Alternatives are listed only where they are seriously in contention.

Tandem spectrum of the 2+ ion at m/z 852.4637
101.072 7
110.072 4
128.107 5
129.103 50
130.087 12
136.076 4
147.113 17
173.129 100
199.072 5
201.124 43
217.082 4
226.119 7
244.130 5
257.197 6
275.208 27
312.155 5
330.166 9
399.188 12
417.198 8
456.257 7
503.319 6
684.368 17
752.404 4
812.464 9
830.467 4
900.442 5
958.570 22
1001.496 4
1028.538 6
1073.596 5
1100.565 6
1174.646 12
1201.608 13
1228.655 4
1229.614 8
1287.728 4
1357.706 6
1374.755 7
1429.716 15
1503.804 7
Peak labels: y1 at 147.113; y2 at 275.208; y4 at 503.319; y8 at 958.570; y9 at 1073.596; y10 at 1174.646; y11 at 1287.728; y12 at 1374.755; y13 at 1503.804; y13++ at 752.404; b2 at 201.124; b3 at 330.166; b4 at 417.198; b11 at 1201.608; b13 at 1429.716; y1-H2O at 129.103; y1-NH3 at 130.087; y2-H2O at 257.197; b3-H2O at 312.155; b4-H2O at 399.188; a2 at 173.129; int. ES-H2O at 199.072; int. ES at 217.082; int. DK at 244.130; int. DIRA at 456.257
Candidate peptides:
1) TVESITDIRADIDKK: 0.99
Mods: none; Formula: C72H126N20O27; Intensity explained: 81%; Bond coverage: 9 of 14; Protein: Lysosome-associated membrane glycoprotein 1 (LAMP1, P11279); Species: Homo sapiens

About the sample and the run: The sample derives from Homo sapiens. Protein cleavage by trypsin. Fragmentation method: HCD.